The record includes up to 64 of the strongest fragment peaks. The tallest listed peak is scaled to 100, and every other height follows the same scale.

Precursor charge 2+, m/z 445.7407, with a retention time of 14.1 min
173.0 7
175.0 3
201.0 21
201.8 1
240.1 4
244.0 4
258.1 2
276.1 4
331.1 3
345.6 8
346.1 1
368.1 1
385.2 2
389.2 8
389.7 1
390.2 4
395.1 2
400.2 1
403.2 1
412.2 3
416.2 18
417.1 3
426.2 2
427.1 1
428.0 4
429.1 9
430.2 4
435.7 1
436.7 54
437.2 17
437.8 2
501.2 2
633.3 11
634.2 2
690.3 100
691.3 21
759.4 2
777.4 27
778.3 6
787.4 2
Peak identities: 175.0: y1; 276.1: y2; 690.3: y5; 345.6: y5++; 777.4: y6; 389.2: y6++; 201.0: b2; 258.1: y2-H2O; 173.0: a2; 436.7: prec-H2O++; 691.3: y5 13C; 778.3: y6 13C
Potential peptides:
1. LSWLDTR: 80%
Observed mass: 889.467 Da

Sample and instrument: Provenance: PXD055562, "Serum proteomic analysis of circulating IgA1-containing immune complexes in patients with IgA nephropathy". The sample was taken from Homo sapiens. Digestion enzyme: trypsin. Tandem mass spectra were obtained on LTQ Orbitrap Velos. Low-resolution MS/MS; allow 0.5 m/z on fragment masses.